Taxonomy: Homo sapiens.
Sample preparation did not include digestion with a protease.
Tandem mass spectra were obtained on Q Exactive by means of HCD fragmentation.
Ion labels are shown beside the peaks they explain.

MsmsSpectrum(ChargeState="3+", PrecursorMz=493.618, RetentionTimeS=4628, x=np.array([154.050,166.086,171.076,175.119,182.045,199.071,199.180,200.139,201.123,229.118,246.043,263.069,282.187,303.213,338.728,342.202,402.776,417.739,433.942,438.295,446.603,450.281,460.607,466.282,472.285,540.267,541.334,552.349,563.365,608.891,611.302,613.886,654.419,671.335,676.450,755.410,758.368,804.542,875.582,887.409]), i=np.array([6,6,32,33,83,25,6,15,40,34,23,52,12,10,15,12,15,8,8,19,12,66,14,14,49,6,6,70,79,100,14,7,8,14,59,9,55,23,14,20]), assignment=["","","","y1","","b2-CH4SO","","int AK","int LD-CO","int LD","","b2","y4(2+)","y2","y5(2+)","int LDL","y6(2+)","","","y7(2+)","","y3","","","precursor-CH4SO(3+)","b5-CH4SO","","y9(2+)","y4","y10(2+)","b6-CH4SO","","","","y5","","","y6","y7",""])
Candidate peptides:
1) DM[+15.9949]LDLAKIIFKR | very high, 99%
PTMs: oxidation on M2
Intensity explained: 70%
Backbone bonds with an ion: 9 of 11
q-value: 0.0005
Measured neutral mass: 1477.832 Da
Order not shown by the fragments: D1-M2, D4-L5